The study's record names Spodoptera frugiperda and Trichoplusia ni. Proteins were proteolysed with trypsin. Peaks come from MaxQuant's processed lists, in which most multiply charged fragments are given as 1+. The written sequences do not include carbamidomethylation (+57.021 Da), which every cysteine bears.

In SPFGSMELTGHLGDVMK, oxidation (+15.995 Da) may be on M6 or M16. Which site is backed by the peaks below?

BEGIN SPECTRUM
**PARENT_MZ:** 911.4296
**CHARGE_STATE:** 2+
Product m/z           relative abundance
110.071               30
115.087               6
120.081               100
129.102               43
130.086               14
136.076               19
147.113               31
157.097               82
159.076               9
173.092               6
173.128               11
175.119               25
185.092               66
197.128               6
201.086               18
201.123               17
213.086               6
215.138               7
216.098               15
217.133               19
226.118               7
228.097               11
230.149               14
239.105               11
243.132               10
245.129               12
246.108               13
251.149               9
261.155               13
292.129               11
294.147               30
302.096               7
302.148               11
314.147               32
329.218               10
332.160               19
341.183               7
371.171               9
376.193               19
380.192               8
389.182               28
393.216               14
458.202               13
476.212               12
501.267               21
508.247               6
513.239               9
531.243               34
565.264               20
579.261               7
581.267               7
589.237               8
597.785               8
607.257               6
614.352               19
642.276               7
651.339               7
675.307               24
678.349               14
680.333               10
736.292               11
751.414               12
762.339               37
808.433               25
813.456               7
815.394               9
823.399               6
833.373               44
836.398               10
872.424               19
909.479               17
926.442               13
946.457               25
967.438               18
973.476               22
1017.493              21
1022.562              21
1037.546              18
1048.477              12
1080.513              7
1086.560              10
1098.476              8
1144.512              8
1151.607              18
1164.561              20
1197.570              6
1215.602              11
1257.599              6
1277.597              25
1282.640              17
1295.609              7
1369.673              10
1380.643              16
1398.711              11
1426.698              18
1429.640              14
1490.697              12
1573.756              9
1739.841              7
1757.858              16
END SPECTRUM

The location is M16: SPFGSMELTGHLGDVM[Oxidation]K. The site that agrees with y2 at 294.147, y5 at 565.264 and y9 at 973.476 is M16 and not M6.

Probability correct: 0.99
Peak assignments:
  110.071 imm(H)
  120.081 imm(F)
  129.102 y1-H2O
  130.086 y1-NH3
  147.113 y1
  157.097 a2
  159.076 internal-TG
  185.092 b2
  197.128 internal-LT-H2O
  215.138 internal-LT
  217.133 internal-PF-CO
  230.149 y2-CH4SO
  243.132 internal-EL
  245.129 internal-PF
  251.149 internal-HL
  292.129 internal-FGS
  294.147 y2
  302.148 internal-PFG
  314.147 b3-H2O
  329.218 y3-CH4SO
  332.160 b3
  371.171 b4-H2O
  376.193 y3-NH3
  389.182 b4
  393.216 y3
  458.202 b5-H2O
  476.212 b5
  501.267 y5-CH4SO
  508.247 y4
  565.264 y5
  579.261 a6
  589.237 b6-H2O
  607.257 b6
  614.352 y6-CH4SO
  678.349 y6
  736.292 b7
  808.433 y8-CH4SO
  872.424 y8
  909.479 y9-CH4SO
  973.476 y9
  1022.562 y10-CH4SO
  1086.560 y10
  1144.512 b11
  1151.607 y11-CH4SO
  1215.602 y11
  1257.599 b12
  1282.640 y12-CH4SO
  1369.673 y13-CH4SO
  1426.698 y14-CH4SO
  1429.640 b14
  1490.697 y14
  1573.756 y15-CH4SO